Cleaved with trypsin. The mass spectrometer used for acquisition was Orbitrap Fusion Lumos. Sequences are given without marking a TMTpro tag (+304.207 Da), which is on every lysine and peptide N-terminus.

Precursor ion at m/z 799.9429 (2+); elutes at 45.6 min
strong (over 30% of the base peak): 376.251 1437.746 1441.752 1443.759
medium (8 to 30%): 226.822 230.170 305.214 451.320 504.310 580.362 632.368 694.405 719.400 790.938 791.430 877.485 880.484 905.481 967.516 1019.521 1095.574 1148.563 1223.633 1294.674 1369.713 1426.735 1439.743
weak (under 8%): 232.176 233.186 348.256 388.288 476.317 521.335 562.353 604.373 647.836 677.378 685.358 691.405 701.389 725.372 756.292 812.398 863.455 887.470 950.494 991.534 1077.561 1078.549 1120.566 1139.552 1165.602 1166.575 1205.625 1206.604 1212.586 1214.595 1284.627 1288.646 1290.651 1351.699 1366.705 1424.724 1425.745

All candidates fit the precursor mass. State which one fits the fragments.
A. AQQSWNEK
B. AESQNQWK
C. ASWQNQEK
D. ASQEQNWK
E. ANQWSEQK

Answer A: AQQSWNEK. b and y ions matched to peaks: 14 for A, 4 for B, 6 for C, 4 for D and 4 for E.

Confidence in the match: 0.99
Fragment ions: 376.251 [b_1] | 632.368 [b_3] | 967.516 [y_5] | 694.405 [y_3] | 719.400 [b_4] | 451.320 [y_1] | 504.310 [b_2] | 1148.563 [b_7] | 791.430 [precursor-NH3++] | 880.484 [y_4] | 580.362 [y_2] | 305.214 [intact tag] | 1019.521 [b_6] | 905.481 [b_5] | 1095.574 [y_6] | 1223.633 [y_7] | 790.938 [precursor-H2O++] | 877.485 [a_5] | 348.256 [a_1] | 604.373 [a_3] | 1206.604 [y_7-NH3] | 887.470 [b_5-H2O] | 1078.549 [y_6-NH3] | 691.405 [a_4] | 476.317 [a_2] | 701.389 [b_4-H2O] | 1120.566 [a_7] | 677.378 [y_3-NH3] | 1077.561 [y_6-H2O] | 991.534 [a_6] | 1205.625 [y_7-H2O] | 950.494 [y_5-NH3] | 562.353 [y_2-H2O] | 863.455 [y_4-NH3]